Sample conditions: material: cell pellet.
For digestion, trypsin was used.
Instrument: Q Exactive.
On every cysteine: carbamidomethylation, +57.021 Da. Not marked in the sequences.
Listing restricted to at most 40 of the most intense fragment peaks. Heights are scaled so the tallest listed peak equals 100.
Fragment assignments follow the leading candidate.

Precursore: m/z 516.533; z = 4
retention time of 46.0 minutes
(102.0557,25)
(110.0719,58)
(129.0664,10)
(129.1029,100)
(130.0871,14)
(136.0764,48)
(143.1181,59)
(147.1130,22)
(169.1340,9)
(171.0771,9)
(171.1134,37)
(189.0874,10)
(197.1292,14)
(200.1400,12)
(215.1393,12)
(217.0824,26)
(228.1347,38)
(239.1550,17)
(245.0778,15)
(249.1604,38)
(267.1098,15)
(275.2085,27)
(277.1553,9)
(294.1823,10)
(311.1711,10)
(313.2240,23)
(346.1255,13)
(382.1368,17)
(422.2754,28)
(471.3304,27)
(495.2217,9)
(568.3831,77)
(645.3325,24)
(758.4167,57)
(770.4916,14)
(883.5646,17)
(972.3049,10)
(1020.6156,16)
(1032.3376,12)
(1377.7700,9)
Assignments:
E immonium: 102.0557
H immonium: 110.0719
y1-H2O+: 129.1029
y1-NH3+: 130.0871
a2+: 143.1181
y1+: 147.1130
internal PV-CO: 169.1340
b2+: 171.1134
internal TD-CO: 189.0874
internal PV: 197.1292
a3+: 200.1400
internal IT: 215.1393
internal TD: 217.0824
b3+: 228.1347
internal DE: 245.0778
internal EH: 267.1098
y2+: 275.2085
internal PPV: 294.1823
internal TDE: 346.1255
internal DEH: 382.1368
internal PPVK: 422.2754
y4+: 471.3304
internal LDEH: 495.2217
y5+: 568.3831
y8+: 883.5646
y9+: 1020.6156
y12+: 1377.7700
Plausible peptides:
#1 IGGITDELDEHLTTPPVKK: 99%
PTMs: none
Calculated mass: 2062.0946 Da
Share of listed intensity explained: 72%
Precursor neutral mass: 2062.103 Da
Order not fixed by the main ion series: I1-G2, I4-E7, L8-E10, L12-T14, P16-V17